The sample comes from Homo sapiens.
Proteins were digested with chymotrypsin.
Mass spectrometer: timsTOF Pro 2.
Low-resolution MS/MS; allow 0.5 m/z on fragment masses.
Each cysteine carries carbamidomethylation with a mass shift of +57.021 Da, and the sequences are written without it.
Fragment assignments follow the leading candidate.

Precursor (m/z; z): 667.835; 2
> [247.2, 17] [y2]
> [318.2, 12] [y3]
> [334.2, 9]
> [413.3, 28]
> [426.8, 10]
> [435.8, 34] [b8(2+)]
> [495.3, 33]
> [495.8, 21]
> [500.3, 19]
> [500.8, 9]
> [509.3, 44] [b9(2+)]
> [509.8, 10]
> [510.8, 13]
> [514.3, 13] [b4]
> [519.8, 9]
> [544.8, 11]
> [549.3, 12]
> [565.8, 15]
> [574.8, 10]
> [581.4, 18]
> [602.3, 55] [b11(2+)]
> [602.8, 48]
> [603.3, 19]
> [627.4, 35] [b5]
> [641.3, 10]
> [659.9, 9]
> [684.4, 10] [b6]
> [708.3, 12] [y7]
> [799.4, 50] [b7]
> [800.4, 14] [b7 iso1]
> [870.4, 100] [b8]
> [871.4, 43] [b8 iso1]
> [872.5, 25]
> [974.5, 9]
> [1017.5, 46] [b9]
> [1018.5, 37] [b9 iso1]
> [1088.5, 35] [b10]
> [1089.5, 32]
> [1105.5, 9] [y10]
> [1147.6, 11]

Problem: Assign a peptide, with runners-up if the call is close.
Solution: {"TQRQLGDAFADL": 0.99}

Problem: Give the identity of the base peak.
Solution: That peak, m/z 870.4, is b8: the first 8 residues (TQRQLGDA), charge 1+.

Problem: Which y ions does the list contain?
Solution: y2, y3, y7 and y10.